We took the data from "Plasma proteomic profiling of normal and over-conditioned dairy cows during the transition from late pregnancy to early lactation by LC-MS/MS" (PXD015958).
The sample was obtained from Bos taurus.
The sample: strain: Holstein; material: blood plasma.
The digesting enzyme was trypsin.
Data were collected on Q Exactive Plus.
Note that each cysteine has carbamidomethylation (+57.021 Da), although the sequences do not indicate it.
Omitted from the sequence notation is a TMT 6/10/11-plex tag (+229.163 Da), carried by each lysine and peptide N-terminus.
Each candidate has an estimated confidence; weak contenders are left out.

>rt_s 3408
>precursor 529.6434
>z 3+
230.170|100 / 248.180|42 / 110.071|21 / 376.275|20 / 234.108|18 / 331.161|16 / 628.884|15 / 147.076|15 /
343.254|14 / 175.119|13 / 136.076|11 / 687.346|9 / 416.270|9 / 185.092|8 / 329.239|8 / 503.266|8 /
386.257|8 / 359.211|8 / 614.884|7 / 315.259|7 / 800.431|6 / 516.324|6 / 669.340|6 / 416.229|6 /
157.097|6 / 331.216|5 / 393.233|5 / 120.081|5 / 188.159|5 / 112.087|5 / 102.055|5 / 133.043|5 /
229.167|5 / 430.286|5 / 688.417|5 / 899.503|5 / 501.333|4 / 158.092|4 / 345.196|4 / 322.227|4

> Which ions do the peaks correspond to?
147.076 y1 +Q; 234.108 y2 +S; 331.161 y3 +P; 688.417 y4 +K; 359.211 b1 +E; 503.266 b3 +SG; 687.346 b5 +PS; 800.431 b6 +L; 899.503 b7 +V; 628.884 b8++ +K; 669.340 b5-H2O; 331.216 a1; 102.055 E immonium; 230.170 tag ion

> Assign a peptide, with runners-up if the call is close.
* ESGPSLVKPSQ - 0.99

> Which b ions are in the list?
b1, b3, b5, b6, b7 and b8.

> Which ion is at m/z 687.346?
The ion at m/z 687.346 is b5, corresponding to the first 5 residues (ESGPS), charge 1+.